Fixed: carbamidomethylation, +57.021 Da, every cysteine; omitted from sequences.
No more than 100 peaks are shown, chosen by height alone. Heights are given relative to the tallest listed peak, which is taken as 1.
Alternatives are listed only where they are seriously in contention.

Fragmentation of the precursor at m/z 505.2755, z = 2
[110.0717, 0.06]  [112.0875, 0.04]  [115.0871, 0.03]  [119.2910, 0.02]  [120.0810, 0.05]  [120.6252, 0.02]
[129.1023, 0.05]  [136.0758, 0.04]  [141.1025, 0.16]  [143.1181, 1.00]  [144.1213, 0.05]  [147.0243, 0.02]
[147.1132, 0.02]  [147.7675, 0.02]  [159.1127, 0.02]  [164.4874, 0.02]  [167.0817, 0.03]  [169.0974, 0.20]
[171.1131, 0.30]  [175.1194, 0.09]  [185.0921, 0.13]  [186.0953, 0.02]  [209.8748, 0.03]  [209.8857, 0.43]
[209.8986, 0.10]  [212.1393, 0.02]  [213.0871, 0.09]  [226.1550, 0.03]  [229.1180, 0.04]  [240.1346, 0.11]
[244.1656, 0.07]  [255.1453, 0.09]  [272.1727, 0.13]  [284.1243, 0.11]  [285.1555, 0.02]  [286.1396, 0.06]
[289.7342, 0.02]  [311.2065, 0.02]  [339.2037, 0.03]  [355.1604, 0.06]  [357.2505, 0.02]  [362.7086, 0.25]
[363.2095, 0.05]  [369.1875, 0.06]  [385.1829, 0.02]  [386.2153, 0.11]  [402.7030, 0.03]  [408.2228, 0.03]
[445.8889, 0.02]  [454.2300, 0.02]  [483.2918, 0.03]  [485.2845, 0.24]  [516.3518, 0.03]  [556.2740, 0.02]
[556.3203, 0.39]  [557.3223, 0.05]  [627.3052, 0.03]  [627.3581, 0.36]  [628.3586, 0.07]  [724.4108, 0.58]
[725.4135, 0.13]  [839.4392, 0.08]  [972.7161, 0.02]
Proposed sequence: GIDPAAVNPR, 99%
Mods: none
Calculated mass: 1008.5352 Da
Share of listed intensity explained: 79%
Cleavages seen: 8 of 9
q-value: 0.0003
Peak assignments: 175.12 -> y1+, 272.17 -> y2+, 386.22 -> y3+, 485.28 -> y4+, 556.32 -> y5+, 627.36 -> y6+, 724.41 -> y7+, 362.71 -> y7++, 839.44 -> y8+, 171.11 -> b2+, 286.14 -> b3+, 454.23 -> b5+, 255.15 -> y2-NH3+, 369.19 -> y3-NH3+, 143.12 -> a2+, 141.10 -> int. PA-CO, 169.10 -> int. PA, 185.09 -> int. DP-CO, 213.09 -> int. DP, 229.12 -> int. ID, 240.13 -> int. PAA, 284.12 -> int. DPA, 285.16 -> int. AVN, 339.20 -> int. PAAV, 355.16 -> int. DPAA, 112.09 -> imm. R-NH3, 144.12 -> a2+ iso1, 186.10 -> int. DP-CO iso1, 363.21 -> y7++ iso1, 557.32 -> y5+ iso1, 628.36 -> y6+ iso1, 725.41 -> y7+ iso1

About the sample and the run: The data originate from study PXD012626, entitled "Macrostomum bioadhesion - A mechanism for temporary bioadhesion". Sample origin: Macrostomum lignano. The protein sample was treated with trypsin for digestion. Acquired on Q Exactive with HCD.